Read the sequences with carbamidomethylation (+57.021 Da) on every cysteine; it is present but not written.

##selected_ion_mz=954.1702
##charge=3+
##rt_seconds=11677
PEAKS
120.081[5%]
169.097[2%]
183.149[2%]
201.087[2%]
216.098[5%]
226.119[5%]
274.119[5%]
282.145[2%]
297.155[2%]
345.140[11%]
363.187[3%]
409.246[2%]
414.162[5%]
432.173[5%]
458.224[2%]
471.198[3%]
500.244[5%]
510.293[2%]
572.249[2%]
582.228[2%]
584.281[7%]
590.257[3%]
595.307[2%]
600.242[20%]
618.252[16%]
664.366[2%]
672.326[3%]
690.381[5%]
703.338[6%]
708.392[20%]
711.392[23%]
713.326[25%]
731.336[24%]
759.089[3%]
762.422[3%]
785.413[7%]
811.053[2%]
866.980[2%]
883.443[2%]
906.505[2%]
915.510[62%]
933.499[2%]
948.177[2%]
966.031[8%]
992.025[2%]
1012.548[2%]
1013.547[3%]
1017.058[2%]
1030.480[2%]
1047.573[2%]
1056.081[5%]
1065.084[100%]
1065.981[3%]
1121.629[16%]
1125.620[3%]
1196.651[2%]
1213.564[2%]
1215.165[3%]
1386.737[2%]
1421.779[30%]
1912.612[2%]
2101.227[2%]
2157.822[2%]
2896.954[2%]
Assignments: 363.187 is y3, 500.244 is y4, 672.326 is y6, 785.413 is y7, 1012.548 is y9, 1125.620 is y10, 1196.651 is y11, 1421.779 is y13, 711.392 is y13^2, 866.980 is y16^2, 915.510 is y17^2, 966.031 is y18^2, 1065.084 is y20^2, 1121.629 is y21^2, 1386.737 is y26^2, 216.098 is b3, 345.140 is b4, 432.173 is b5, 618.252 is b6, 731.336 is b7, 1030.480 is b10, 906.505 is y17-18^2, 1056.081 is y20-18^2, 414.162 is b5-18, 600.242 is b6-18, 713.326 is b7-18, 590.257 is a6, 703.338 is a7, 201.087 is internal AE, 226.119 is internal PQ, 274.119 is internal SW, 297.155 is internal PQA, 409.246 is internal PPTI, 595.307 is internal PTTPPT, 1013.547 is y9 13C
Sequences that fit:
* SGAESWLPTTPPTIPQALNIITAHSEK via the M+1 peak, highly likely
Source protein: Protein ecdysoneless homolog (ECD, O95905)
Protein positions: 154-180
Taxon: Homo sapiens
Residues the ladder does not order: G2-A3, P8-T9, P12-I14, P15-Q16, N19-I20, T22-A23, S25-K27

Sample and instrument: Species of origin: Homo sapiens. Sample conditions: material: cells; strain: 143B.TK- and its rho0 derivative (mixed); method: SILAC labelling, Q Exactive; silac mix: rho0 cells versus parental 143B.TK- cells. Proteins were subjected to digestion with trypsin. MS/MS fragmentation: HCD.